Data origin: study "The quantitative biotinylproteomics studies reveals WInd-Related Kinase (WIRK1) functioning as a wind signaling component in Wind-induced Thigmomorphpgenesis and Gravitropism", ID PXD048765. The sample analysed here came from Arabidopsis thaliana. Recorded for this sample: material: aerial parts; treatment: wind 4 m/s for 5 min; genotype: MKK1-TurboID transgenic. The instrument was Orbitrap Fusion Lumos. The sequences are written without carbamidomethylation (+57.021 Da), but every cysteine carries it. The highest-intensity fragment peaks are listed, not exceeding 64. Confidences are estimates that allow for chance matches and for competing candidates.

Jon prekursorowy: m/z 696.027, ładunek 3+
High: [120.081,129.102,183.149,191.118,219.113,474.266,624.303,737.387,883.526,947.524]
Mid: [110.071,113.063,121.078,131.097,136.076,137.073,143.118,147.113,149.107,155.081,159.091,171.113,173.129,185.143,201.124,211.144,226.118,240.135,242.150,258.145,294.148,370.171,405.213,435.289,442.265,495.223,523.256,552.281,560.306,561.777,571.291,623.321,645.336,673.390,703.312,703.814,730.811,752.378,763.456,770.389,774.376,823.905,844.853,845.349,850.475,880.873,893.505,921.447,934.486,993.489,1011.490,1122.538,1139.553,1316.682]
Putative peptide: FAFEKFPGSQPLLTTQM(ox)K
Certainty: high
Could also be: none close
Mods: oxidation on M17 | Molecular formula: C97H148N22O27S | Explained intensity: 72% | Backbone bonds with an ion: 12 of 17 | From protein: Carbamoyl phosphate synthase arginine-specific large chain, chloroplastic (CARB, Q42601) | Location: 453-470 | Taxon: Arabidopsis thaliana | Observed mass: 2085.059 Da
Interpreted peaks:
- F immonium, 120.081
- y8, 947.524
- y6, 737.387
- y1-H2O, 129.102
- a2, 191.118
- y8 2+, 474.266
- b2, 219.113
- y5, 624.303
- y8-CH4SO, 883.526
- internal-PL-CO, 183.149
- b10, 1139.553
- b6, 770.389
- internal-PL, 211.144
- y6-CH4SO, 673.390
- y5-CH4SO, 560.306
- y4, 523.256
- internal-FEKF, 552.281
- y7, 850.475
- b9-H2O, 993.489
- y1, 147.113
- internal-EK-H2O, 240.135
- y12, 1316.682
- internal-PGSQ, 370.171
- b5, 623.321
- b9, 1011.490
- internal-FEK, 405.213
- y2, 294.148
- y16 2+, 934.486
- internal-QP, 226.118
- internal-PG, 155.081
- y8-CH4SO 2+, 442.265
- b4, 495.223
- b6-H2O, 752.378
- internal-EK, 258.145